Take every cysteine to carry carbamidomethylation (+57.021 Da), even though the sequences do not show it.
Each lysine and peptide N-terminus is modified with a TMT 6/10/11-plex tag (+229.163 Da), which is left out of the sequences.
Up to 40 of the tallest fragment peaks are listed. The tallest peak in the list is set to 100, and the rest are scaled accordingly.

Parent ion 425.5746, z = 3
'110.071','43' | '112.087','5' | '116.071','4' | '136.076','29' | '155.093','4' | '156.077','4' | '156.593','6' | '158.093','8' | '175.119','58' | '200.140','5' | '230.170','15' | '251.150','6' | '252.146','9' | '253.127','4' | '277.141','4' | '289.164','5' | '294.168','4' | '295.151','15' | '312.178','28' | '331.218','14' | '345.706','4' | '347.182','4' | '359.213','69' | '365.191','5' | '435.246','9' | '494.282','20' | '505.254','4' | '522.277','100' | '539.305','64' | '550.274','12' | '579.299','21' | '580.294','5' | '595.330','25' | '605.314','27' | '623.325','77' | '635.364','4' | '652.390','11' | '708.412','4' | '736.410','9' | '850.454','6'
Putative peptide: EYTINLHR
Conf.: 0.90
Modifications: only the fixed ones
Molecular formula: C54[13C]4H92N15[15N]O16
Theoretical neutral mass: 1273.6982 Da
Precursor mass error: +3.0 ppm
Bonds covered: 7 of 7
Precursor neutral mass: 1273.702 Da
Residues the ladder does not order: none
Annotation:
'110.071','43' (immonium H) | '112.087','5' (immonium R-17) | '116.071','4' (?) | '136.076','29' (immonium Y) | '155.093','4' (?) | '156.077','4' (?) | '156.593','6' (y2^2+) | '158.093','8' (y1-17) | '175.119','58' (y1) | '200.140','5' (?) | '230.170','15' (whole tag) | '251.150','6' (internal-LH) | '252.146','9' (?) | '253.127','4' (?) | '277.141','4' (?) | '289.164','5' (?) | '294.168','4' (y2-18) | '295.151','15' (y2-17) | '312.178','28' (y2) | '331.218','14' (a1) | '345.706','4' (?) | '347.182','4' (?) | '359.213','69' (b1) | '365.191','5' (internal-NLH) | '435.246','9' (?) | '494.282','20' (a2) | '505.254','4' (?) | '522.277','100' (b2) | '539.305','64' (y4) | '550.274','12' (?) | '579.299','21' (?) | '580.294','5' (?) | '595.330','25' (a3) | '605.314','27' (b3-18) | '623.325','77' (b3) | '635.364','4' (y5-17) | '652.390','11' (y5) | '708.412','4' (a4) | '736.410','9' (b4) | '850.454','6' (b5)

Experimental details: Source organism: Arabidopsis thaliana. Digestion of the proteins employed trypsin. The fragmentation method was HCD, and the measurements were made on Q Exactive.